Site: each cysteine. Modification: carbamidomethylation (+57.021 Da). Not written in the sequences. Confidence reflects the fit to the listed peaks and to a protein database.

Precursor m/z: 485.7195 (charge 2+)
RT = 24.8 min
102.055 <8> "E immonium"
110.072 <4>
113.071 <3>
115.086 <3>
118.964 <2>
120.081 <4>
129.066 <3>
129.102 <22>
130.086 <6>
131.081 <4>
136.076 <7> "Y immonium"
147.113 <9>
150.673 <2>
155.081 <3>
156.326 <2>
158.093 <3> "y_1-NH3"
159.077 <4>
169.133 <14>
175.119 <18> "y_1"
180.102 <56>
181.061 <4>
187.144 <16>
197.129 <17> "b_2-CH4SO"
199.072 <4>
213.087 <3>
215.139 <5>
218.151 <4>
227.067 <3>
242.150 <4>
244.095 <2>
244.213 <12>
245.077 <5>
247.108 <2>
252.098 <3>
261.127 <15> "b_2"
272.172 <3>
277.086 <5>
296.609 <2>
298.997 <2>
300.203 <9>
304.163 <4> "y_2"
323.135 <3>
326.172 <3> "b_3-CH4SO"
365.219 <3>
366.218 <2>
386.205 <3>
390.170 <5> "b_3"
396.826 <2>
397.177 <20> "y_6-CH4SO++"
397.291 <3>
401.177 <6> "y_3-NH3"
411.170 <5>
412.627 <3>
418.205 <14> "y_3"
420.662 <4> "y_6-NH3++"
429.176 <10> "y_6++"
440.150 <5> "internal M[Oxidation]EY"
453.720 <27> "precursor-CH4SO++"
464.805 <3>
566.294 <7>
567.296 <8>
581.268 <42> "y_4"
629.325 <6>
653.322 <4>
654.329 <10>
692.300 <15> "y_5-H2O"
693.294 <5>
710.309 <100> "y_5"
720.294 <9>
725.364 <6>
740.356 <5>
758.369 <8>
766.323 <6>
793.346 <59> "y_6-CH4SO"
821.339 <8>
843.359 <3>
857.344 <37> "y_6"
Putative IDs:
1) IM[Oxidation]EYNER (0.99)
Modifications: oxidation on M2
Formula: C40H63N11O15S
Monoisotopic mass: 969.4226 Da
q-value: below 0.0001
Protein: MIT domain protein (EHI_093860, C4LYH7)
Residues: 56-62
Measured neutral mass: 969.424 Da

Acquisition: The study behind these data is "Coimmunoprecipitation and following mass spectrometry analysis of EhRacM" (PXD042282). The sample derives from Entamoeba histolytica HM-1:IMSS. The sample: strain: HM-1:IMSS; material: trophozoites; genotype: HA-EhRacM overexpression; treatment: DSP crosslinking; medium: BIS medium; extract: anti-HA co-immunoprecipitation eluate. For digestion, trypsin was used. Acquisition instrument: Orbitrap Fusion Lumos.